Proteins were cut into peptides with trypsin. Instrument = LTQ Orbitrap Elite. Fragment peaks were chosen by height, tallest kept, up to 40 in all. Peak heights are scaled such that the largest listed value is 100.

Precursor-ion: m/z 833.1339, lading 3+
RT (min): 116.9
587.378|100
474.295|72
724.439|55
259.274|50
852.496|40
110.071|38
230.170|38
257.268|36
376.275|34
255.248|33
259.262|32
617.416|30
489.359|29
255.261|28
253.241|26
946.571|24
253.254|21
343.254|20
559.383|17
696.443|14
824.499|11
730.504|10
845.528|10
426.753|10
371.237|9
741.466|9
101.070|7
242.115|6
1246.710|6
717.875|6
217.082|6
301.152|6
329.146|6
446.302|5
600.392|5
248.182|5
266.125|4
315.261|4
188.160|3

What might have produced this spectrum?
(tmt)-IMIHQPSGSAGGSVTDIQIK(tmt) [very strong]

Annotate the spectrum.
y1 (376.28), y2 (489.36), y3 (617.42), y4 (730.50), y5 (845.53), y6 (946.57), y10 (1246.71), b1 (343.25), b2 (474.30), b3 (587.38), b4 (724.44), b5 (852.50), b5++ (426.75), y3-NH3 (600.39), b13-H2O++ (717.88), a1 (315.26), a2 (446.30), a3 (559.38), a4 (696.44), a5 (824.50), int(TD) (217.08), int(PSG) (242.12), int(HQ) (266.13), int(GGSV) (301.15), int(PSGS) (329.15), immonium Q (101.07), immonium H (110.07), tag ion (230.17)

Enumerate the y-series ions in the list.
y1, y2, y3, y4, y5, y6 and y10.

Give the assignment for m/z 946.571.
The peak at m/z 946.571 is assigned to y6, which represents the last 6 residues (TDIQIK), charge 1+.

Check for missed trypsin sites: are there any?
Missed cleavages: none.